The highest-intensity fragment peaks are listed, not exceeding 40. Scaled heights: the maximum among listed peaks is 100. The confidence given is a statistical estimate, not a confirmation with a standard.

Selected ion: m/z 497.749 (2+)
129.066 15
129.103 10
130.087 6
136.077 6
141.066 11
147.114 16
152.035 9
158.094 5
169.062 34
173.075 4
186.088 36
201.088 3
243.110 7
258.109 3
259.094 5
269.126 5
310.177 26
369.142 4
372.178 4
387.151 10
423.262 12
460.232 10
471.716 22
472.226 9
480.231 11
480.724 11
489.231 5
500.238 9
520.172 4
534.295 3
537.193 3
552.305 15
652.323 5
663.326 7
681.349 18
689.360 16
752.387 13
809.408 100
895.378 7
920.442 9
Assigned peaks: 147.114 = y1 +K, 310.177 = y2 +Y, 423.262 = y3 +L, 552.305 = y4 +E, 681.349 = y5 +E, 752.387 = y6 +A, 809.408 = y7 +G, 186.088 = b2 +GQ, 243.110 = b3 +G, 129.103 = y1-H2O, 130.087 = y1-NH3, 534.295 = y4-H2O, 920.442 = y8-NH3, 460.232 = y8-H2O^2+, 169.062 = b2-NH3, 158.094 = a2, 489.231 = prec-NH3^2+, 129.066 = int. GA, 201.088 = int. AE, 258.109 = int. GAE, 259.094 = int. EE, 372.178 = int. EEL, 387.151 = int. GAEE, 136.077 = immonium Y
Best hit: GQGAEELYK, 0.99
Chemical formula: C43H67N11O16; Calculated mass: 993.4767 Da; Bonds covered: 7 of 8; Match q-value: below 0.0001; Organism: Nitratidesulfovibrio vulgaris

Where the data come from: The study covers Nitratidesulfovibrio vulgaris str. Hildenborough and Methanococcus maripaludis S2. Conditions of this sample: material: whole cells; medium: CCMA medium, anaerobic, 37 °C; time: stationary phase. The digesting enzyme was trypsin. The instrument in this experiment was Orbitrap Exploris 480; ions were fragmented by HCD.